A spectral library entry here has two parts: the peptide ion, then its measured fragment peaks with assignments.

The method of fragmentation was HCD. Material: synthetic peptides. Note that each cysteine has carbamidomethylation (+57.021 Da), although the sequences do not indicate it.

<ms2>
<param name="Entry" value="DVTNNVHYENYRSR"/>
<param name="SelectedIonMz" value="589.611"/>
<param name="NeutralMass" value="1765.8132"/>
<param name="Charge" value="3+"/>
<mzs>110.071 129.102 142.086 169.097 187.108 215.103 216.098 316.151 330.140 348.183 484.563 488.219 494.236 512.243 512.573 518.247 554.252 555.265 562.765 567.761 578.262 583.940 612.299 617.291 660.807 669.321 717.829 726.343 731.830 754.853 759.348 759.843 767.866 768.355 776.866 782.357 831.393 831.889 970.435 987.462</mzs>
<intensities>3 5 3 3 69 16 6 3 4 3 5 4 15 5 11 15 6 3 43 4 4 7 21 3 4 27 10 35 7 4 3 4 5 23 100 6 3 6 4 3</intensities>
<ann>"imm H" "" "" "" "a_2+" "b_2+" "int. TN" "b_3+" "int. TNN" "y_5++" "y_11+++" "" "y_7++" "" "" "y_12+++" "y_8-NH3++" "" "y_8++" "" "" "precursor-NH3+++" "y_9++" "" "y_10-NH3++" "y_10++" "y_11-NH3++" "y_11++" "" "" "" "" "y_12-H2O++" "y_12-NH3++" "y_12++" "" "" "" "y_7-NH3+" "y_7+"</ann>
</ms2>
Confidence: high, 99%